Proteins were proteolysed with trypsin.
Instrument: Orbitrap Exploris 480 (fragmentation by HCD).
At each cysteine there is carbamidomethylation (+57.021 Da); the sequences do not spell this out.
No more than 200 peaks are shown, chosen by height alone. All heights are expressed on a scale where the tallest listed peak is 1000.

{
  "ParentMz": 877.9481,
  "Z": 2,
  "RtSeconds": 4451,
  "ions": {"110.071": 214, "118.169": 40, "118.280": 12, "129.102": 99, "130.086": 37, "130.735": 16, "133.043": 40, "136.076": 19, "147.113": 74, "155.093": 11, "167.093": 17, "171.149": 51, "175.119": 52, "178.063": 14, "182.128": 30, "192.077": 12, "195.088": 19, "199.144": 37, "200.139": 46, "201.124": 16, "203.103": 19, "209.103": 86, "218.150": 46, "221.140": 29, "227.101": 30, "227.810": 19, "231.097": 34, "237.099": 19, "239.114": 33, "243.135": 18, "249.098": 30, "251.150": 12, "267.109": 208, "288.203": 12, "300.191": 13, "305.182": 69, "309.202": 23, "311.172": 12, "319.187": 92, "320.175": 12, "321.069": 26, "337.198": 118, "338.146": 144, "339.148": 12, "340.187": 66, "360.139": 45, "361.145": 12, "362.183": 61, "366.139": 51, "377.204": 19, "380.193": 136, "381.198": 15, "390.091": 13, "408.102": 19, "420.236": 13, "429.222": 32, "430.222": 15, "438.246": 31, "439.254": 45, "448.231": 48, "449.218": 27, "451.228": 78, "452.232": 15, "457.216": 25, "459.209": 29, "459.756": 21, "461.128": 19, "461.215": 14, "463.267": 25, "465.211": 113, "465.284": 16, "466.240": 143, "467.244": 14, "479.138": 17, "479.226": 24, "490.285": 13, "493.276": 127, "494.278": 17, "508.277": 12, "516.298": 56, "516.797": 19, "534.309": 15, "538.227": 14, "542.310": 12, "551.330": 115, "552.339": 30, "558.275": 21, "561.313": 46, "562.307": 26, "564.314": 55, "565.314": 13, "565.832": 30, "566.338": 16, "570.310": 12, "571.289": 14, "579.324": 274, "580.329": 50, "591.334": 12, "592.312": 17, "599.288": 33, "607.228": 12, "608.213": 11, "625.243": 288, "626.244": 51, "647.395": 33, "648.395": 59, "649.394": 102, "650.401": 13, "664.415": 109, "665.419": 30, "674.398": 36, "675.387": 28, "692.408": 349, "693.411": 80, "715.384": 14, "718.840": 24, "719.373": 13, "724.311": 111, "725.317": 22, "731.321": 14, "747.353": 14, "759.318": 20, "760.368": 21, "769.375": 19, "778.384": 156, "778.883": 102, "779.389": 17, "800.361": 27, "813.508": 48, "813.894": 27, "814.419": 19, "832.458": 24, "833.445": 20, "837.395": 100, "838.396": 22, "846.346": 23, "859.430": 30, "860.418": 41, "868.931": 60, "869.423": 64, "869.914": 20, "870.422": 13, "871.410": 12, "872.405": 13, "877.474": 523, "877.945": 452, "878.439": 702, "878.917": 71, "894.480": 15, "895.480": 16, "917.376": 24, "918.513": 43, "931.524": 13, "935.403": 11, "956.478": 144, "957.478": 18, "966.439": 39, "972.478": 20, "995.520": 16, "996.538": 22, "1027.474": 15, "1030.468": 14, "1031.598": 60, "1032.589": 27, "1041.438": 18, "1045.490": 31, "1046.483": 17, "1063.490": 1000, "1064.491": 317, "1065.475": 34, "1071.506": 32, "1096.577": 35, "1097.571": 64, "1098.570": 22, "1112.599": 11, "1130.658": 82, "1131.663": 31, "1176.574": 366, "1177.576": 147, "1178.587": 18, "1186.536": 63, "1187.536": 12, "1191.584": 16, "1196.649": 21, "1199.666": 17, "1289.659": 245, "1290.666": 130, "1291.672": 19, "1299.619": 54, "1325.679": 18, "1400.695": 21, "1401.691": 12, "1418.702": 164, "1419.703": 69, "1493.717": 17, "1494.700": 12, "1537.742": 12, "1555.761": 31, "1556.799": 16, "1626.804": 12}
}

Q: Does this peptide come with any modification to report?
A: None to report.

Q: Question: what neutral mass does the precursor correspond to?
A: Applying (m/z − 1.00728) × 2 yields 1753.882 Da.

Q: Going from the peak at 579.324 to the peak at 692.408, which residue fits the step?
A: Observed difference: 113.084. Matching residue: leucine or isoleucine (L/I). Residue mass: 113.084.

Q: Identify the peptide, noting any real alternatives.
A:
- KAHEILPELVCCSAK (confidence 0.99)

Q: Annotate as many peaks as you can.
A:
110.071 → immonium H
129.102 → y1-H2O
130.086 → y1-NH3
133.043 → immonium C(cam)
147.113 → y1
182.128 → b2-H2O
200.139 → b2
201.124 → y2-NH3
209.103 → int. AH
218.150 → y2
227.101 → int. PE
239.114 → int. HE-CO
243.135 → int. EI
249.098 → int. HE-H2O
267.109 → int. HE
305.182 → y3
309.202 → a3
319.187 → b3-H2O
320.175 → b3-NH3
321.069 → int. CC
337.198 → b3
338.146 → int. AHE
339.148 → int. AHE iso1
340.187 → int. LPE
362.183 → int. HEI-H2O
380.193 → int. HEI
381.198 → int. HEI iso1
390.091 → int. CCS-H2O
408.102 → int. CCS
438.246 → a4
439.254 → int. PELV
448.231 → b4-H2O
449.218 → b4-NH3
451.228 → int. AHEI
452.232 → int. AHEI iso1
459.756 → b8^2
465.211 → y4
466.240 → b4
467.244 → b4 iso1
479.138 → int. CCSA
493.276 → int. HEIL
494.278 → int. HEIL iso1
516.298 → b9^2
516.797 → b9^2 iso1
551.330 → a5
561.313 → b5-H2O
565.832 → b10^2
566.338 → b10^2 iso1
579.324 → b5
580.329 → b5 iso1
599.288 → int. PELVC
607.228 → y5-H2O
608.213 → y5-NH3
625.243 → y5
626.244 → y5 iso1
664.415 → a6
665.419 → a6 iso1
674.398 → b6-H2O
675.387 → b6-NH3
692.408 → b6
693.411 → b6 iso1
724.311 → y6
725.317 → y6 iso1
759.318 → int. PELVCC
760.368 → b13-H2O^2
769.375 → b13^2
778.384 → y13^2
778.883 → y13^2 iso1
779.389 → y13^2 iso2
837.395 → y7
838.396 → y7 iso1
877.945 → precursor^2
966.439 → y8
1063.490 → y9
1064.491 → y9 iso1
1130.658 → b10
1131.663 → b10 iso1
1176.574 → y10
1177.576 → y10 iso1
1178.587 → y10 iso2
1289.659 → y11
1290.666 → y11 iso1
1291.672 → y11 iso2
1400.695 → y12-H2O
1401.691 → y12-H2O iso1
1418.702 → y12
1419.703 → y12 iso1
1537.742 → b13
1555.761 → y13
1626.804 → y14

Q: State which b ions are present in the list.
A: b2, b3, b4, b5, b6, b8, b9, b10 and b13.